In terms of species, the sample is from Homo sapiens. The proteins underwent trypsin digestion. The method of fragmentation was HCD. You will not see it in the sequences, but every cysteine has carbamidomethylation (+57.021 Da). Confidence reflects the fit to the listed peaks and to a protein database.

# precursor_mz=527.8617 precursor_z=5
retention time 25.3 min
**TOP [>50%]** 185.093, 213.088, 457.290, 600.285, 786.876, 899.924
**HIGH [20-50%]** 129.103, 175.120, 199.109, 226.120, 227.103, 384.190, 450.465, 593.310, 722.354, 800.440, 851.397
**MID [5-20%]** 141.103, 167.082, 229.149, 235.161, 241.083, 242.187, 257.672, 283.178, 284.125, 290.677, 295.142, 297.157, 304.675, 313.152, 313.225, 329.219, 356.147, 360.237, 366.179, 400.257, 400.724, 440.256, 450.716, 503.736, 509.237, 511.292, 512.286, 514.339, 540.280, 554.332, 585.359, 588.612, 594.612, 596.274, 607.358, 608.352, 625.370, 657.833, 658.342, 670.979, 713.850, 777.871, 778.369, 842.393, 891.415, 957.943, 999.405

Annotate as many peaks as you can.
175.120: y1 | 360.237: y3 | 457.290: y4 | 229.149: y4 2+ | 800.440: y7 | 400.724: y7 2+ | 593.310: y10 2+ | 657.833: y11 2+ | 722.354: y12 2+ | 786.876: y13 2+ | 851.397: y14 2+ | 899.924: y15 2+ | 600.285: y15 3+ | 670.979: y17 3+ | 242.187: b2 | 329.219: b3 | 554.332: b5 | 625.370: b6 | 778.369: b21 3+ | 777.871: y13-H2O 2+ | 842.393: y14-H2O 2+ | 891.415: y15-NH3 2+ | 607.358: b6-H2O | 304.675: b6-NH3 2+ | 167.082: int SP-H2O | 185.093: int SP | 199.109: int PE-CO | 213.088: int PD | 226.120: int PQ | 227.103: int PE | 283.178: int PGK | 284.125: int APD | 295.142: int SPQ-H2O | 297.157: int PQA | 313.152: int SPQ | 356.147: int PEE | 384.190: int SPQA | 509.237: int PQAPD

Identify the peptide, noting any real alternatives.
LKSPQAPDPEEEENRDSQQPGKR - 0.99